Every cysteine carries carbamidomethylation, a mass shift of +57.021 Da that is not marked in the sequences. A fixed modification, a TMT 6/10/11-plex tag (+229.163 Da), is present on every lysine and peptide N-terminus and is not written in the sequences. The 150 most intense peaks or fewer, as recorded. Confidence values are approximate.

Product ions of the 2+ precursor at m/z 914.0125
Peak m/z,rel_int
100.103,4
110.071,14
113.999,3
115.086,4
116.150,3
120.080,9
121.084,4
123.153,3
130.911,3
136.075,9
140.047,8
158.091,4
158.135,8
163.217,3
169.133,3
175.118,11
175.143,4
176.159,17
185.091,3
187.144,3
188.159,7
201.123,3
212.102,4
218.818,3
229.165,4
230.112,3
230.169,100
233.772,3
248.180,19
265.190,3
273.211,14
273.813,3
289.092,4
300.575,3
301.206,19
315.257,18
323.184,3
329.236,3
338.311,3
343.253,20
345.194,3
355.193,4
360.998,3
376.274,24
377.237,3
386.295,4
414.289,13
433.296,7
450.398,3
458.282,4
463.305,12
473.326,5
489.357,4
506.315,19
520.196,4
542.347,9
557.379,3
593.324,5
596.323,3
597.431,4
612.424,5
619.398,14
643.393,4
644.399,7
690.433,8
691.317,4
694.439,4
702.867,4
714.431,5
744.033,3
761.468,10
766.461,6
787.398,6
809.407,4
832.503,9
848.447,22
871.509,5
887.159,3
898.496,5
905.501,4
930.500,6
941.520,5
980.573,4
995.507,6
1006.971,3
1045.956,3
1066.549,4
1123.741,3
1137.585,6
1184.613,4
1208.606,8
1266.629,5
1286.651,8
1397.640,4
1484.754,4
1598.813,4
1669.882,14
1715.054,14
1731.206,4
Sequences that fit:
- IYIAAAFPSACGK (0.99)
Calculated monoisotopic mass: 1826.0166 Da
Explained intensity: 42%
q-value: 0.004
Stretches of unproven order: P8-A10
Explained peaks: imm(F) = 120.080 | imm(Y) = 136.075 | cleaved tag = 230.169 | ACG internal = 289.092 | a1 = 315.257 | b1 = 343.253 | y1 = 376.274 | y2 = 433.296 | b2 = 506.315 | y3 = 593.324 | b3 = 619.398 | b4 = 690.433 | b5 = 761.468 | b6 = 832.503 | y6 = 848.447 | p-NH3^2 = 905.501 | y7 = 995.507 | y8 = 1066.549 | y9 = 1137.585 | y10 = 1208.606 | y12 = 1484.754

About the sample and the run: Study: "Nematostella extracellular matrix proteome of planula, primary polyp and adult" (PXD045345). Sample species: Nematostella vectensis. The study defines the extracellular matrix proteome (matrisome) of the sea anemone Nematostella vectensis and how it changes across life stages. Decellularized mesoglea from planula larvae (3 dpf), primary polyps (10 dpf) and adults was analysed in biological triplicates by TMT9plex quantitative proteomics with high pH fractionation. For digestion, trypsin was used. Instrument: Q Exactive.